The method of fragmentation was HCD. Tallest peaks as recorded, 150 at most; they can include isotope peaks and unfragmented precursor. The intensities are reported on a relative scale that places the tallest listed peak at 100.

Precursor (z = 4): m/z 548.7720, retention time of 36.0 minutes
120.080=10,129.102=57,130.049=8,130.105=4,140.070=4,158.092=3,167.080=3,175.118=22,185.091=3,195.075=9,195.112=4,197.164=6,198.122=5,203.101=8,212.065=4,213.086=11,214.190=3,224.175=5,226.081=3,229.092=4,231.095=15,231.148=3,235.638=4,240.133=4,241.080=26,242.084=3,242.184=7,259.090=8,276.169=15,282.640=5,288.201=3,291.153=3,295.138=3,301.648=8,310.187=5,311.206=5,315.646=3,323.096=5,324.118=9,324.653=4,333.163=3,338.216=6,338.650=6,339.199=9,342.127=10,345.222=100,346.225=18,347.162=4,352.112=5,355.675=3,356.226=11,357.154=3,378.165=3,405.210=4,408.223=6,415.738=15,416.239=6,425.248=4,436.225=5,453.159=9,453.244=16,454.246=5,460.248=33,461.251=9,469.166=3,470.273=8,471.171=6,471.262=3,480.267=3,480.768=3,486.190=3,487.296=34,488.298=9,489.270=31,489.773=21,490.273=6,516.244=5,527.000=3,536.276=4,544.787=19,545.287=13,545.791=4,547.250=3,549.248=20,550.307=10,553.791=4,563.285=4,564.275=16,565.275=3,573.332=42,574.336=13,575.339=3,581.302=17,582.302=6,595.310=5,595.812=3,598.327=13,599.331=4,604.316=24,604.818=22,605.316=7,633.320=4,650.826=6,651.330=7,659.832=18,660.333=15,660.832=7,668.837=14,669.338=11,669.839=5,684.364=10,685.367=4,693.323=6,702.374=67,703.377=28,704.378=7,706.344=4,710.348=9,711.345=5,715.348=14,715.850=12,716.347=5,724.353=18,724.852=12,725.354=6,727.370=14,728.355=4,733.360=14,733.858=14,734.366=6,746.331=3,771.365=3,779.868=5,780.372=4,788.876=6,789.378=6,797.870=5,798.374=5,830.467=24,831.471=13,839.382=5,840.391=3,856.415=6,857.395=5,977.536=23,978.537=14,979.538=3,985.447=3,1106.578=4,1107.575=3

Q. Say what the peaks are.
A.
120.080	Imm-F
158.092	y1-NH3
175.118	y1
203.101	int(ET-CO)
213.086	int(ET-H2O)
214.190	a2
224.175	b2-H2O
229.092	int(NN)
231.095	int(ET)
235.638	b4^2
241.080	int(EE-H2O)
242.084	int(EE-H2O) 13C
242.184	b2
259.090	int(EE)
276.169	int(FK)
288.201	y2
291.153	b5-NH3^2
338.216	b3-H2O
339.199	b3-NH3
345.222	y3
346.225	y3 13C
355.675	b6-NH3^2
356.226	b3
378.165	int(TEF)
405.210	int(EFK)
415.738	y7^2
416.239	y7^2 13C
453.244	b4-NH3
454.246	b4-NH3 13C
460.248	y4
461.251	y4 13C
470.273	b4
480.267	y8-H2O^2
480.768	y8-H2O^2 13C
486.190	int(NNQE)
489.270	y8^2
489.773	y8^2 13C
490.273	y8^2 13C2
544.787	y9-H2O^2
545.287	y9-H2O^2 13C
545.791	y9-H2O^2 13C2
553.791	y9^2
573.332	y5
574.336	y5 13C
575.339	y5 13C2
581.302	b5-NH3
582.302	b5-NH3 13C
595.310	y10-H2O^2
595.812	y10-H2O^2 13C
598.327	b5
599.331	b5 13C
604.316	y10^2
604.818	y10^2 13C
605.316	y10^2 13C2
659.832	y11-H2O^2
660.333	y11-H2O^2 13C
660.832	y11-H2O^2 13C2
668.837	y11^2
669.338	y11^2 13C
669.839	y11^2 13C2
684.364	y6-H2O
685.367	y6-H2O 13C
702.374	y6
703.377	y6 13C
704.378	y6 13C2
710.348	b6-NH3
711.345	b6-NH3 13C
724.353	y12-H2O^2
724.852	y12-H2O^2 13C
725.354	y12-H2O^2 13C2
727.370	b6
733.360	y12^2
733.858	y12^2 13C
734.366	y12^2 13C2
788.876	y13-H2O^2
789.378	y13-H2O^2 13C
830.467	y7
831.471	y7 13C
839.382	b7-NH3
840.391	b7-NH3 13C
856.415	b7
977.536	y8
978.537	y8 13C
979.538	y8 13C2
985.447	b8
1106.578	y9
1107.575	y9 13C

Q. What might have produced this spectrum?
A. KLNNQEEETEFKELDGLR
ID confidence: 99%
Other contenders: none found

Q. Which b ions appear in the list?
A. b2, b3, b4, b5, b6, b7 and b8.

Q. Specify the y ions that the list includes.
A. y1, y2, y3, y4, y5, y6, y7, y8, y9, y10, y11 and y12.